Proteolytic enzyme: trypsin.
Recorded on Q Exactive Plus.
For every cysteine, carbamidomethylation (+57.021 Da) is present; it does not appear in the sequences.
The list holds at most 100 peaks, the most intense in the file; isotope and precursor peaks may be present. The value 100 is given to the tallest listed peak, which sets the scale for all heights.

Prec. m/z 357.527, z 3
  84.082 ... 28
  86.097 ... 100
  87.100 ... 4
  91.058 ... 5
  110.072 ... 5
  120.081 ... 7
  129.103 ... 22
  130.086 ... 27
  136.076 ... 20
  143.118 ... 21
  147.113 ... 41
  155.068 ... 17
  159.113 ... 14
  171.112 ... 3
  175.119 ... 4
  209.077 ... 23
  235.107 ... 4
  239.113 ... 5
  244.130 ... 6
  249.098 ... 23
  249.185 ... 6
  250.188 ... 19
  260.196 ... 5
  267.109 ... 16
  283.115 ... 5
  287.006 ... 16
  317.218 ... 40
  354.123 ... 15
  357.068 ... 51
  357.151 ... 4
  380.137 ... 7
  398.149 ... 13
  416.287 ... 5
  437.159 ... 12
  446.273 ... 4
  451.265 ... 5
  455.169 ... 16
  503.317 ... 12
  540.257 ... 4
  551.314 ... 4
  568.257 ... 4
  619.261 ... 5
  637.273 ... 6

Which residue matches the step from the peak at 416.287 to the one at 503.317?
The interval measures 87.030 and matches serine (S), residue mass 87.032.

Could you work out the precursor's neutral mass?
First m/z − 1.00728, then × 3: 1069.559 Da.

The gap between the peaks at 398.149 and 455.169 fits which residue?
The residue matching the gap of 57.020 is glycine (G), residue mass 57.021.

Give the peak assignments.
147.113 y1 +K | 260.196 y2 +I | 317.218 y3 +G | 159.113 y3(2+) | 416.287 y4 +V | 503.317 y5 +S | 267.109 b2 +EH | 398.149 b3 +M | 455.169 b4 +G | 568.257 b5 +L | 129.103 y1-H2O | 130.086 y1-NH3 | 249.098 b2-H2O | 380.137 b3-H2O | 437.159 b4-H2O | 637.273 b6-H2O | 239.113 a2 | 540.257 a5 | 143.118 GL-CO internal | 171.112 GL internal | 244.130 SVG internal | 84.082 immonium K-NH3 | 86.097 immonium L/I | 110.072 immonium H | 87.100 immonium L/I isotope

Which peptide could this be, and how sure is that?
EHMGLSVGIK (prob. 99%)

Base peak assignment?
m/z 86.097 represents immonium L/I, namely the immonium ion of leucine or isoleucine.

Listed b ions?
b2, b3, b4 and b5.

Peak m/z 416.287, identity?
The peak at m/z 416.287 is assigned to y4, which represents the last 4 residues (VGIK), charge 1+.